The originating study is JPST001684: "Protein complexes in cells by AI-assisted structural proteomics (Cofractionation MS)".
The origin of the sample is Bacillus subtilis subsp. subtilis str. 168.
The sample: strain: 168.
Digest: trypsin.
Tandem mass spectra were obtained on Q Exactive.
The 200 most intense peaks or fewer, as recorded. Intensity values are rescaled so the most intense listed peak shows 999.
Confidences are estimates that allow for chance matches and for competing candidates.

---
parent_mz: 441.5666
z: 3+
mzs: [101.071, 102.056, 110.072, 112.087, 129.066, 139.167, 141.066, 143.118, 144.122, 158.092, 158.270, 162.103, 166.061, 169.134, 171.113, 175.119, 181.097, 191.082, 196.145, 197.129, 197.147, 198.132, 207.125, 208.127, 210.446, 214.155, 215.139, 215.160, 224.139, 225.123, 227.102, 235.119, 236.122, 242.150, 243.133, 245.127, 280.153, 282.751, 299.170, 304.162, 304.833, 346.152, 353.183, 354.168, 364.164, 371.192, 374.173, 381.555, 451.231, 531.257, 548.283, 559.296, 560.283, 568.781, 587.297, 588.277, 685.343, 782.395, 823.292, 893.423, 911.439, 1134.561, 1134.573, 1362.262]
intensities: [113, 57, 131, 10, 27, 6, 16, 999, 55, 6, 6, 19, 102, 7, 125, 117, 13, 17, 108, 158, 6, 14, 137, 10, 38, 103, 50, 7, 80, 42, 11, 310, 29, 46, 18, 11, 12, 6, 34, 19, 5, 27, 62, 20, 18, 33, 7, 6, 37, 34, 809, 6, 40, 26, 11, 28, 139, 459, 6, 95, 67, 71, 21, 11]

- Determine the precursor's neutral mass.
  That works out to 1321.678 Da: (m/z − 1.00728) × 3.

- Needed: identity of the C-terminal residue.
  Arginine (R)

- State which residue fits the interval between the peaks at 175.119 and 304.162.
  A gap of 129.043 fits glutamate (E), residue mass 129.043.

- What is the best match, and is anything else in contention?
  GIQLEPHPFER (99%)

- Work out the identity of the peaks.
  175.119 (y1) | 304.162 (y2) | 451.231 (y3) | 548.283 (y4) | 685.343 (y5) | 782.395 (y6) | 911.439 (y7) | 171.113 (b2) | 299.170 (b3) | 158.092 (y1-NH3) | 531.257 (y4-NH3) | 893.423 (y7-H2O) | 1134.573 (y9-H2O) | 143.118 (a2) | 207.125 (PH-CO internal) | 214.155 (IQ-CO internal) | 215.139 (LE-CO internal) | 225.123 (LE-H2O internal) | 227.102 (EP internal) | 235.119 (PH internal) | 242.150 (IQ internal) | 243.133 (LE internal) | 245.127 (PF internal) | 346.152 (EPH-H2O internal) | 353.183 (QLE-H2O internal) | 364.164 (EPH internal) | 371.192 (QLE internal) | 374.173 (PFE internal) | 101.071 (immonium Q) | 102.056 (immonium E) | 110.072 (immonium H) | 112.087 (immonium R-NH3) | 144.122 (a2 M+1) | 208.127 (PH-CO internal M+1) | 215.160 (IQ-CO internal M+1) | 236.122 (PH internal M+1)

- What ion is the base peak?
  That peak, m/z 143.118, is a2: the first 2 residues (GI), charge 1+, minus CO.

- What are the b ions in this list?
  b2 and b3.